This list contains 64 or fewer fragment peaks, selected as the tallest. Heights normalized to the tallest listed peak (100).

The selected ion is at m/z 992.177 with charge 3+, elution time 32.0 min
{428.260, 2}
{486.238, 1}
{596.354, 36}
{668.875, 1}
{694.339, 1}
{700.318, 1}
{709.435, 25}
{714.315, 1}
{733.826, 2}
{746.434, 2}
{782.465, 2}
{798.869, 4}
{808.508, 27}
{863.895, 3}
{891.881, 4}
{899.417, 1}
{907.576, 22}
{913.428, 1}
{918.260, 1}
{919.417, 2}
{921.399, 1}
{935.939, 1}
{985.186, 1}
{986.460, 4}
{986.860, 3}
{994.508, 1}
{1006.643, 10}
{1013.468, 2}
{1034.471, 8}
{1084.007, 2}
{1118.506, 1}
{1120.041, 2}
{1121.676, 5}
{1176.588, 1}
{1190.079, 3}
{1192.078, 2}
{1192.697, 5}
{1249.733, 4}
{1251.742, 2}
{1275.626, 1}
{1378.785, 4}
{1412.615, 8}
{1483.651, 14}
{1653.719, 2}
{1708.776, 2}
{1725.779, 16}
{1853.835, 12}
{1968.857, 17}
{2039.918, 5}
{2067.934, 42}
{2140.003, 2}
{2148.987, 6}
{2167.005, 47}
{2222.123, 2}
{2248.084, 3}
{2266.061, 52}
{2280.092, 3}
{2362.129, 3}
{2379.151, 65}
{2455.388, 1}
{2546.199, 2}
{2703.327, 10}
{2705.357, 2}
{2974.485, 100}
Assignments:
2974.485,precursor
2379.151,b24
2266.061,b23
2167.005,b22
2067.934,b21
596.354,y6
808.508,y8
709.435,y7
907.576,y9
1968.857,b20
1725.779,b17
1483.651,b15
1853.835,b19
1006.643,y10
2703.327,b28
1034.471,b21^2
1412.615,b14
2148.987,b22-H2O
1121.676,y11
1192.697,y12
798.869,b16^2
1378.785,y14
1249.733,y13
2362.129,b24-NH3
1190.079,b24^2
2248.084,b23-H2O
1708.776,b17-NH3
733.826,b15-NH3^2
1084.007,b22^2
746.434,y15^2
428.260,y4
Possible peptides: {"AEVTGHVGM[Oxidation]EQAGEALEGADVVVIPAGVPR": "very likely"}
Chemical formula: C127H208N36O44S | Bond coverage: 13 of 29

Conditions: In terms of species, the sample is from Phytophthora nicotianae. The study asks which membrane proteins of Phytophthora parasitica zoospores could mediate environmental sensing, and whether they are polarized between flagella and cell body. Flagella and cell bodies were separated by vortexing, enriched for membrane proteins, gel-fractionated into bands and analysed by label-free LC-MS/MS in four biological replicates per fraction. The sample: material: zoospore cell body membrane fraction; time: zoospore stage; medium: V8 liquid medium, then 2% water agar for 7 days, zoospores released in water; extract: membrane-enriched (Mem-PER), SDS-PAGE gel band in-gel tryptic digest. Cleavage enzyme: trypsin. The spectra were recorded on timsTOF Pro.